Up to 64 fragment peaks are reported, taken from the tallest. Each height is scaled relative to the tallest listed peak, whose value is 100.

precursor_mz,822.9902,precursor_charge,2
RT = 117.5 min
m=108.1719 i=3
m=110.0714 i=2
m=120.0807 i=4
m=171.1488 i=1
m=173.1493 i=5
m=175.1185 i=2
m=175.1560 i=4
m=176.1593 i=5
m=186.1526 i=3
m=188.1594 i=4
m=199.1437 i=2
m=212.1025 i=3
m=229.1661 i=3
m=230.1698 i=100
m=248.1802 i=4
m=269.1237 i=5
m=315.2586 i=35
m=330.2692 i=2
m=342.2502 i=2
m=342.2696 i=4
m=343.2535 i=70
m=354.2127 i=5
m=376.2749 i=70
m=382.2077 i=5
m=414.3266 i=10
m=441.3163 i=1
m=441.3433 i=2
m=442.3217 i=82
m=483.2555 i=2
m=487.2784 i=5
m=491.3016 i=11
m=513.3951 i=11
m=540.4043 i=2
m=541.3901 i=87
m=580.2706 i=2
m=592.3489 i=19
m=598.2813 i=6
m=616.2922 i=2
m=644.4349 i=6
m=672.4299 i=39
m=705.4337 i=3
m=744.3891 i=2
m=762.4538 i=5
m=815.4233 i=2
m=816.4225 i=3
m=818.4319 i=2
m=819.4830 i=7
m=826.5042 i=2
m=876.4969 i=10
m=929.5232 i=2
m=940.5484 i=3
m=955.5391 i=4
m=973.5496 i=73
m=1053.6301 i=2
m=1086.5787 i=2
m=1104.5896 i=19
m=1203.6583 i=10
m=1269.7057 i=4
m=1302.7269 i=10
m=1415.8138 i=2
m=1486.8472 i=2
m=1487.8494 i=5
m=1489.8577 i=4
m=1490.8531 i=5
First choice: (tmt)-IVVMPGGGITDK(tmt) (confident, 99%)
Modified residues: a TMT 6/10/11-plex tag on the N-terminus and a TMT 6/10/11-plex tag on K12
Elemental formula: C68[13C]8H131N15[15N]2O20S
Theoretical neutral mass: 1643.9686 Da
Error: -1.7 ppm
Bonds covered: 11 of 11
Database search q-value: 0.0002
Species: Mus musculus
Precursor neutral mass: 1643.966 Da
Order not fixed by the main ion series: none
Ions assigned: {"230.1698": "intact tag", "541.3901": "b3+", "442.3217": "b2+", "973.5496": "y8+", "343.2535": "b1+", "376.2749": "y1+", "672.4299": "b4+", "315.2586": "a1+", "1104.5896": "y9+", "592.3489": "y3+", "513.3951": "a3+", "491.3016": "y2+", "876.4969": "y7+", "1203.6583": "y10+", "414.3266": "a2+", "1302.7269": "y11+", "819.4830": "y6+", "644.4349": "a4+", "762.4538": "y5+", "382.2077": "PGGGI internal", "269.1237": "PGGG internal", "487.2784": "y8++", "955.5391": "y8-H2O+", "1269.7057": "b11+", "705.4337": "y4+", "940.5484": "b8+", "212.1025": "PGG internal", "199.1437": "VV internal", "1086.5787": "y9-H2O+", "1053.6301": "b9+", "826.5042": "b6+", "483.2555": "PGGGIT internal", "171.1488": "VV-CO internal"}

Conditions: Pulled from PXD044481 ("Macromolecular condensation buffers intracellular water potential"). The sample material stems from Mus musculus. Lysis in urea, Lys-C/trypsin digestion, TMT10plex labelling, pooled, basic pH reverse-phase fractionation into 18 fractions, nanoLC-MS/MS on Q Exactive Plus, data-dependent acquisition. Experimental condition: material: primary lung fibroblasts; tmt channels: control, hypoosmotic, hyperosmotic, low temperature, high temperature (duplicates) mixed in one run. Digestion was done with trypsin. Frag. method: HCD.